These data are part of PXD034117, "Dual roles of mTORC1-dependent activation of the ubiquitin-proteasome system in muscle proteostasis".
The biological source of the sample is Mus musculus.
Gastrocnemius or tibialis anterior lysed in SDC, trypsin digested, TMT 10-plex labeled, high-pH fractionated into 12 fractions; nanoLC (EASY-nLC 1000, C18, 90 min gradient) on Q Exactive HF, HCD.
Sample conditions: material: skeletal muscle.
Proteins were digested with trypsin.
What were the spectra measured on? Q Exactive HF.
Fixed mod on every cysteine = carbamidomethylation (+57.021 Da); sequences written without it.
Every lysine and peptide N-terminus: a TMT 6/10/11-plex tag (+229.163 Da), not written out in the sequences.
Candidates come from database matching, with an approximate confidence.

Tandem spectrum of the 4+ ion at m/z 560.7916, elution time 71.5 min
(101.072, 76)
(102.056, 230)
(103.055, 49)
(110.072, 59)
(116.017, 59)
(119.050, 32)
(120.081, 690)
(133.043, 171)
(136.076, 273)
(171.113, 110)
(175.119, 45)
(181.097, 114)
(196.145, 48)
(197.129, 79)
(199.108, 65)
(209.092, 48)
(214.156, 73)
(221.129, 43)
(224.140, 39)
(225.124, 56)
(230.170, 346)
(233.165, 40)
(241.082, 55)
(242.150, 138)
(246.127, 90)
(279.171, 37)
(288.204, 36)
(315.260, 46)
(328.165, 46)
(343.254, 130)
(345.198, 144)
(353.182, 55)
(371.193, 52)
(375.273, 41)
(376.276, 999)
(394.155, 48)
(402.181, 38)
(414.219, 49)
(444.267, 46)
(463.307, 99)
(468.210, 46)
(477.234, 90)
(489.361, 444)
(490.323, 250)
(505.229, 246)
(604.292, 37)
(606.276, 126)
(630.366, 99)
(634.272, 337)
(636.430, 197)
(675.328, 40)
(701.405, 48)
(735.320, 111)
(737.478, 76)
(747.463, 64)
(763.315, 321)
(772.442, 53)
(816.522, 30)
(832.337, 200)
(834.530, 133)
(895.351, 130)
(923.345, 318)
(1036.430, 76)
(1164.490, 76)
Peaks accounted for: 376.276 -> y1, 489.361 -> y2, 636.430 -> y3, 737.478 -> y4, 834.530 -> y5, 345.198 -> b1, 505.229 -> b2, 634.272 -> b3, 763.315 -> b4, 923.345 -> b5, 1036.430 -> b6, 1164.490 -> b7, 816.522 -> y5-18, 477.234 -> a2, 606.276 -> a3, 735.320 -> a4, 895.351 -> a5, 171.113 -> int(PT-28), 181.097 -> int(PT-18), 199.108 -> int(PT), 214.156 -> int(IQ-28), 242.150 -> int(IQ), 353.182 -> int(QLE-18), 371.193 -> int(QLE), 402.181 -> int(CIQ), 101.072 -> immonium Q, 102.056 -> immonium E, 120.081 -> immonium F, 133.043 -> immonium C(cam), 230.170 -> whole tag
Likeliest peptide: DCEECIQLEPTFIK (confident, 99%)
Mods: only the fixed ones | Share of listed intensity explained: 71% | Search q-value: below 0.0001 | Protein match: Stress-induced-phosphoprotein 1 (Stip1, Q60864) | Precursor neutral mass: 2239.137 Da